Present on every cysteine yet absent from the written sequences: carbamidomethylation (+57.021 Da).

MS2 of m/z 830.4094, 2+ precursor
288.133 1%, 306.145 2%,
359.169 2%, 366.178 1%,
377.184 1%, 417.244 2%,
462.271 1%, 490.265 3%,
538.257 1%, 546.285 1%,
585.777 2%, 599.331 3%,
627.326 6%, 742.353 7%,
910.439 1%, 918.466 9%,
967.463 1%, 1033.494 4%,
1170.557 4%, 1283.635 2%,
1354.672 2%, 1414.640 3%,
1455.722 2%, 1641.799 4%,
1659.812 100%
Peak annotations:
y4: 417.244
y5: 546.285
y9: 918.466
y10: 1033.494
y11: 1170.557
y11^2: 585.777
y12: 1283.635
y13: 1354.672
y14: 1455.722
b3: 306.145
b4: 377.184
b5: 490.265
b6: 627.326
b7: 742.353
b9: 910.439
b10: 967.463
b14: 1414.640
b3-H2O: 288.133
b4-H2O: 359.169
a5: 462.271
a6: 599.331
prec: 1659.812
int(LHD): 366.178
Sequence: GFTALHDPAGFENGVK (confidence 99%)
Molecular formula: C75H110N20O23
Calculated monoisotopic mass: 1658.8053 Da
Precursor mass error: -0.6 ppm
Matched intensity: 97%
Bonds covered: 11 of 15
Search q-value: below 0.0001
Protein match: Carboxymethylenebutenolidase (CCNA_00511, A0A0H3C611)
Position in protein: 70-85

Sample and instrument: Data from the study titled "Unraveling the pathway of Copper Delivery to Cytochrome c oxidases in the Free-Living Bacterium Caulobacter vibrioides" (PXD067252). The sample material stems from Caulobacter vibrioides NA1000. enzyme=trypsin. The data come from timsTOF Pro.